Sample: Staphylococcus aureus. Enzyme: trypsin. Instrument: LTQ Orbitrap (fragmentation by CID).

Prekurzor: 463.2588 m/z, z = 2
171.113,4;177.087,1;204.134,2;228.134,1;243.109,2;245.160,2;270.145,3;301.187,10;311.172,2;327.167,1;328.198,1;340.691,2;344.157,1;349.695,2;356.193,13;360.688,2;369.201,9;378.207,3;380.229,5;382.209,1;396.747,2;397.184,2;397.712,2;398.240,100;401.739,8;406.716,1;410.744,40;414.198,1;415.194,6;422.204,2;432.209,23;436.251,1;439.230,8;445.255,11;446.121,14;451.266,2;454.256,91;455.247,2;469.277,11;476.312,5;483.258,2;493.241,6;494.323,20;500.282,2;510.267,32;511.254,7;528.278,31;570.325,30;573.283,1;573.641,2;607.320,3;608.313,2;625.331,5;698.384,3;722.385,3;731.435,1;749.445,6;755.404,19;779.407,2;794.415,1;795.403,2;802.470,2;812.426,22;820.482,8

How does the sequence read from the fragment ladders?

Precursor m/z 463.2588, charge 2+, neutral mass 924.503 Da.

Reading the y ions from the C-terminus, with water plus a proton (19.018) as the start:
y2 204.134: +185.116 = a gap that may be G + K (this step gives no order)
y3 301.187: +97.053 = P
y4 398.240: +97.053 = P
y5 469.277: +71.037 = A
y6 570.325: +101.048 = T
y7 698.384: +128.059 = Q
y8 755.404: +57.020 = G
y9 812.426: +57.022 = G
Spacing between the final y ion and MH+: 113.08 = L/I

The b ions, taken from the N-terminus, build up from a proton (1.007):
b2 171.113: +170.106 = a gap that may be A + V, or G + L/I (this step gives no order)
b3 228.134: +57.021 = G
b4 356.193: +128.059 = Q
b6 528.278: +172.085 = a gap that may be A + T (this step gives no order)
b7 625.331: +97.053 = P
b8 722.385: +97.054 = P
b9 779.407: +57.022 = G
Last b ion to whole peptide (MH+, less water): 128.09 = K

The matched peptide is IGGQTAPPGK, calculated mass 924.503 Da. The ladders do not distinguish L from I.

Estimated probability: 99%
Peak assignments:
398.240	y4
454.256	precursor-H2O²⁺
510.267	b6-H2O
528.278	b6
570.325	y6
812.426	y9
755.404	y8
356.193	b4
469.277	y5
301.187	y3
369.201	y8-H2O²⁺
439.230	b5-H2O
511.254	b6-NH3
625.331	b7
380.229	y4-H2O
171.113	b2
607.320	b7-H2O
698.384	y7
378.207	y8²⁺
722.385	b8
270.145	TAP internal
204.134	y2
340.691	y7-H2O²⁺
243.109	GGQ internal
779.407	b9
349.695	y7²⁺
397.712	y9-H2O²⁺
500.282	a6
795.403	y9-NH3
406.716	y9²⁺
794.415	y9-H2O
228.134	b3
328.198	a4
344.157	GGQT internal